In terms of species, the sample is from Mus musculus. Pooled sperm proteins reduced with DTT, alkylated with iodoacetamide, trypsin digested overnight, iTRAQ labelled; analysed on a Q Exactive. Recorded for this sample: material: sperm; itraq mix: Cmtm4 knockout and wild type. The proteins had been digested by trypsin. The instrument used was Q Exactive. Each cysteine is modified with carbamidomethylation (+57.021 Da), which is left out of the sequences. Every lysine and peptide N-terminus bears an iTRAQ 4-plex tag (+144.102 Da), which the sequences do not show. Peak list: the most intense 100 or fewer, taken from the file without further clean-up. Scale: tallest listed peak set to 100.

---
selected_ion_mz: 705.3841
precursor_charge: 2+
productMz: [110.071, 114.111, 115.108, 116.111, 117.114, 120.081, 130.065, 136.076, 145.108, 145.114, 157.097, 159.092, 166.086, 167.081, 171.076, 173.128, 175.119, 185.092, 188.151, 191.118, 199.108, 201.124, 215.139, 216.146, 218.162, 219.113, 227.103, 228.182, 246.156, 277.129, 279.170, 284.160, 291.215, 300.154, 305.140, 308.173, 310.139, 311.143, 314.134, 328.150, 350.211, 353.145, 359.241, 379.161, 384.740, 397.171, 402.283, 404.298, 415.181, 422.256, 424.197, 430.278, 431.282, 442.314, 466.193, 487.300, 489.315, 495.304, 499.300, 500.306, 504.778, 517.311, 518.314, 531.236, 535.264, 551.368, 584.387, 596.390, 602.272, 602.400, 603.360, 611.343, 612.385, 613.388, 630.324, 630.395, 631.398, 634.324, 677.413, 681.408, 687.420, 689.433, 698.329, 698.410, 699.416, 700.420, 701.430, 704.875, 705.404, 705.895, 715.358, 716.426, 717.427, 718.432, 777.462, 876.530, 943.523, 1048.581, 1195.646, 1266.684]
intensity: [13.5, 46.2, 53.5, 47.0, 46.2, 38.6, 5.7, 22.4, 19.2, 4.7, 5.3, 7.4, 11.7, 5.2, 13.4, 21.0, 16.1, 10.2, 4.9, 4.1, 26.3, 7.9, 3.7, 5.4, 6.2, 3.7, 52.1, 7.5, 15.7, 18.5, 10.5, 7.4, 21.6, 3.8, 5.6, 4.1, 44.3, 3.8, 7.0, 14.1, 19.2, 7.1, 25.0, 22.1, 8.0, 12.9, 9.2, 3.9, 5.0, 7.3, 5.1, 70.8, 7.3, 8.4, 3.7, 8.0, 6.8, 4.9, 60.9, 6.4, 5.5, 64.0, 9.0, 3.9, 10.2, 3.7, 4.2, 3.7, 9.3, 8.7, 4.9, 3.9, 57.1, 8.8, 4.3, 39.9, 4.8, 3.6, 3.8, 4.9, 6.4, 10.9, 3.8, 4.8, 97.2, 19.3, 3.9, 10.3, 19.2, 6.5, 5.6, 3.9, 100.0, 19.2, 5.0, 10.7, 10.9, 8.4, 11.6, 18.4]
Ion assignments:
b6 717.427
b6-H2O 699.416
b3 430.278
b4 517.311
b4-H2O 499.300
b5-H2O 612.385
reporter ion 115.108
internal-PE 227.103
reporter ion 116.111
reporter ion 117.114
reporter ion 114.111
internal-PET-H2O 310.139
b5 630.395
Imm-F 120.081
internal-PE-CO 199.108
b2 359.241
internal-SL-CO 173.128
b6-H2O isotope 700.420
b6 isotope 718.432
tag ion 145.108
b1 246.156
internal-PET 328.150
y1 166.086
b8 943.523
a6 689.433
y2 279.170
internal-SP 185.092
a3 402.283
b4 isotope 518.314
b5-H2O isotope 613.388
a5 602.400
internal-SL 201.124
b3 isotope 431.282
internal-SPE 314.134
a4 489.315
b4-H2O isotope 500.306
a1 218.162
internal-SP-CO 157.097
internal-SP-H2O 167.081
internal-SPET 415.181
b5 isotope 631.398
internal-PET-H2O isotope 311.143
Peptide candidates:
1. TLASLSPETSLF	confident, 99%
Formula: C61[13C]3H104N13[15N]O21
Calculated mass: 1408.7571 Da
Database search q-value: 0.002